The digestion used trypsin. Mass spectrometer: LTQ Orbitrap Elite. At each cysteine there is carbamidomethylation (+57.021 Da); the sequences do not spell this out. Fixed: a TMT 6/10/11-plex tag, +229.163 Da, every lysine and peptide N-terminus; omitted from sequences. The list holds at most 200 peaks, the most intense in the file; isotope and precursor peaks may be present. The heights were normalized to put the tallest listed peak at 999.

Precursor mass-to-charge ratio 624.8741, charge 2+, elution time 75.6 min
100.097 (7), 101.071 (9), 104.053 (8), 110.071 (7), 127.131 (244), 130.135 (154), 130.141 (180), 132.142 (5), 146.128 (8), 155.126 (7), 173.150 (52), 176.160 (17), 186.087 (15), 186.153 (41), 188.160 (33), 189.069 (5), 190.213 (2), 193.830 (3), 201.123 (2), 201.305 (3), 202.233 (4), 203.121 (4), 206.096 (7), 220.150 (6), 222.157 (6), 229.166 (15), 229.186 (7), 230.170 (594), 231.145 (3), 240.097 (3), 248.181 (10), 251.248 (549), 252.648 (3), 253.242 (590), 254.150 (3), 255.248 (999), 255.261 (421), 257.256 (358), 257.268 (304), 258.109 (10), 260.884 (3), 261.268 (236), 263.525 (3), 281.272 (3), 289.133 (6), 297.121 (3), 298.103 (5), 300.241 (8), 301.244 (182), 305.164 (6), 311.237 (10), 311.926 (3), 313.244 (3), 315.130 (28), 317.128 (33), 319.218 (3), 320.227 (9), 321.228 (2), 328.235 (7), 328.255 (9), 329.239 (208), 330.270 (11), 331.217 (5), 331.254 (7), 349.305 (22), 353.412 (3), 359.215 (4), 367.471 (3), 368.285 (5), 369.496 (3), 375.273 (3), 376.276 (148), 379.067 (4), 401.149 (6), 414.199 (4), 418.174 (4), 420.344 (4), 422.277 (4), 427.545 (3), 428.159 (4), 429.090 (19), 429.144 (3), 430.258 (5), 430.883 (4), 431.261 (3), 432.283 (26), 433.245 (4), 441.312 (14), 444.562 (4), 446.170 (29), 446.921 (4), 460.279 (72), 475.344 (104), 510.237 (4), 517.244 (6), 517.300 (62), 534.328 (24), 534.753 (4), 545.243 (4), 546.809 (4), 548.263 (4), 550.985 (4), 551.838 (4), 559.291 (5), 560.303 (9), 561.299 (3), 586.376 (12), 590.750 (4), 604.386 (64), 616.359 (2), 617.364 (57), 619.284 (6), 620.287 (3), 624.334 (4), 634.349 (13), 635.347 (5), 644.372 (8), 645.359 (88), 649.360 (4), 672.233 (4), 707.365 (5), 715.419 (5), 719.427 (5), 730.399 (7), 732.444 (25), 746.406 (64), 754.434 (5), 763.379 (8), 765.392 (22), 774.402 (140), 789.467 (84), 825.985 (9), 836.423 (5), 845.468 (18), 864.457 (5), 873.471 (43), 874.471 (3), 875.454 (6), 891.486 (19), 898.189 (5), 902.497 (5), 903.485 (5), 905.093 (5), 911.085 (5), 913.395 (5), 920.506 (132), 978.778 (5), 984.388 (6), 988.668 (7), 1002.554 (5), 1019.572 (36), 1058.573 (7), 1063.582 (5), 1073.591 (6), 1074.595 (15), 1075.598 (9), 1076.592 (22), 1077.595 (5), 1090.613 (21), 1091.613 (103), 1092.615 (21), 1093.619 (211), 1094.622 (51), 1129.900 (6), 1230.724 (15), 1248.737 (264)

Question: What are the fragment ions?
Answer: Imm-Q at 101.071, Imm-M at 104.053, reporter ion at 127.131, reporter ion at 130.135, reporter ion at 130.141, intact tag at 230.170, internal-GQE-H2O at 297.121, a1 at 301.244, internal-GQE at 315.130, internal-MGQ at 317.128, b1 at 329.239, y1 at 376.276, internal-GQEV at 414.199, a2 at 432.283, internal-MGQE at 446.170, b2 at 460.279, y2 at 475.344, b3 at 517.300, y3-H2O at 586.376, y3 at 604.386, prec-NH3 2+ at 616.359, a4 at 617.364, b4 at 645.359, y4-NH3 at 715.419, y4 at 732.444, a5 at 746.406, b5 at 774.402, y5 at 789.467, b6 at 873.471, b6 M+1 at 874.471, y6-H2O at 902.497, y6-NH3 at 903.485, y6 at 920.506, prec at 1248.737

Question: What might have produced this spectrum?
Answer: {"VMGQEVK": "high, 99%"}

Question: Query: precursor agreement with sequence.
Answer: Against the calculated m/z of 624.8729, the error is +1.8 ppm.